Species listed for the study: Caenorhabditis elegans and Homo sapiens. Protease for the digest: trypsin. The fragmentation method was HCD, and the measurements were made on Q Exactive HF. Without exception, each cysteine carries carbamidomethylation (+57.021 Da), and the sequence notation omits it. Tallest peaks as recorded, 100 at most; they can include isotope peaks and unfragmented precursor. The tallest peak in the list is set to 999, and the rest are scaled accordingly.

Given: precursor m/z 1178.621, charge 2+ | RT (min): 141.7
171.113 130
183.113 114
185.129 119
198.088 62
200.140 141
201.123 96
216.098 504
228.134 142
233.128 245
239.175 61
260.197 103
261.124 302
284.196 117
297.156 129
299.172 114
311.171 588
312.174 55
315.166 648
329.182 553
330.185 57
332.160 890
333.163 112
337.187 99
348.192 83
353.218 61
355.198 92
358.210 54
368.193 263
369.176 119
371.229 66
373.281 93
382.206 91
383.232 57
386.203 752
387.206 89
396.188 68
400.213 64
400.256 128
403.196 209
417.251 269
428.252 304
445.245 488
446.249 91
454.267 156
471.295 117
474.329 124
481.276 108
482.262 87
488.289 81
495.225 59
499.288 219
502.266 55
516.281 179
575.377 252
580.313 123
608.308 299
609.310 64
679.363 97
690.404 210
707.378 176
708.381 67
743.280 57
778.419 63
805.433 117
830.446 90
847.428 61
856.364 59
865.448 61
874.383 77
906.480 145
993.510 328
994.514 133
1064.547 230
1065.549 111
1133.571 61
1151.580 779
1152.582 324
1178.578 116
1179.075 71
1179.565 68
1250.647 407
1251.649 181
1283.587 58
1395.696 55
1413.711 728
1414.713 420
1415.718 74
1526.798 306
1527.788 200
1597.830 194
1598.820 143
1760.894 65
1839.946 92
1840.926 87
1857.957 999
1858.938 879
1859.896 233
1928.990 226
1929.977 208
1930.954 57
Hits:
- ISQVAPYAIYVSASTDDTTLLK: 99%
Mods: none
Formula: C106H170N24O36
Share of listed intensity explained: 77%
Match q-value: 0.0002
Order not shown by the fragments: I1-S2, L21-K22
Annotation: 171.11 = internal VA, 183.11 = b2-H2O, 185.13 = internal AI, 198.09 = internal SQ-H2O, 200.14 = internal QV-CO, 201.12 = b2, 216.10 = internal SQ, 228.13 = internal QV, 233.13 = internal PY-CO, 260.20 = y2, 261.12 = internal PY, 297.16 = internal SQV-H2O, 299.17 = internal QVA, 311.17 = b3-H2O, 312.17 = b3-H2O isotope, 315.17 = internal SQV, 329.18 = b3, 330.19 = b3 isotope, 332.16 = internal APY, 333.16 = internal APY isotope, 348.19 = internal YAI, 373.28 = y3, 386.20 = internal SQVA, 387.21 = internal SQVA isotope, 400.26 = a4, 403.20 = internal APYA, 428.25 = b4, 445.25 = internal PYAI, 446.25 = internal PYAI isotope, 471.30 = a5, 474.33 = y4, 481.28 = b5-H2O, 482.26 = b5-NH3, 499.29 = b5, 575.38 = y5, 608.31 = internal PYAIY, 609.31 = internal PYAIY isotope, 690.40 = y6, 707.38 = internal PYAIYV, 708.38 = internal PYAIYV isotope, 805.43 = y7, 830.45 = b8, 906.48 = y8, 993.51 = y9, 994.51 = y9 isotope, 1064.55 = y10, 1065.55 = y10 isotope, 1133.57 = y11-H2O, 1151.58 = y11, 1152.58 = y11 isotope, 1250.65 = y12, 1251.65 = y12 isotope, 1395.70 = y13-H2O, 1413.71 = y13, 1414.71 = y13 isotope, 1415.72 = y13 2nd isotope, 1526.80 = y14, 1597.83 = y15, 1598.82 = y15 isotope, 1760.89 = y16, 1839.95 = y17-H2O, 1840.93 = y17-NH3, 1857.96 = y17, 1928.99 = y18